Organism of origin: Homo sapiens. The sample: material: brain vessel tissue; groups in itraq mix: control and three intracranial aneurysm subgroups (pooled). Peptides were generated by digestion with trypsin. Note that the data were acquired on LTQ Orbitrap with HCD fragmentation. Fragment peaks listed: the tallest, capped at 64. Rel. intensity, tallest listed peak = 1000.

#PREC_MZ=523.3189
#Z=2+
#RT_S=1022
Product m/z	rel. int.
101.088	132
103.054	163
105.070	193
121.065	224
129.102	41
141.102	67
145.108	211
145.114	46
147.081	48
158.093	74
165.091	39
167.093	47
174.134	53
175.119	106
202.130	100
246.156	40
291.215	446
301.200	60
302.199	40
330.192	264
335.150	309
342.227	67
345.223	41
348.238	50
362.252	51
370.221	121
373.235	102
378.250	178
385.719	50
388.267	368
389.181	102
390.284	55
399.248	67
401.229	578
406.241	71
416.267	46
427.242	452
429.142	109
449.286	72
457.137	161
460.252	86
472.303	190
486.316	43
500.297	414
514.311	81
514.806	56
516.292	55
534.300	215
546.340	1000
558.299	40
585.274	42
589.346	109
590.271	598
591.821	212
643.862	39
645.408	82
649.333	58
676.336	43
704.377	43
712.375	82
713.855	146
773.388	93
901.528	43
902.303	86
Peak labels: a1 at 174.134, b1 at 202.130, y1 at 291.215, a2 at 302.199, b2 at 330.192, a3 at 373.235, y2 at 378.250, b3 at 401.229, y3 at 449.286, a4 at 472.303, b4 at 500.297, prec-H2O++ at 514.311, prec-NH3++ at 514.806, y4 at 546.340, y5 at 645.408
Possible identities:
1. [iTRAQ4plex]-GQAVPASK[iTRAQ4plex], 0.90
Modified residues: an iTRAQ 4-plex tag on the N-terminus and an iTRAQ 4-plex tag on K8; Monoisotopic mass: 1044.6171 Da; Mass error: +5.8 ppm; Share of listed intensity explained: 39%; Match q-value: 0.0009; Precursor neutral mass: 1044.623 Da; Residues the ladder does not order: none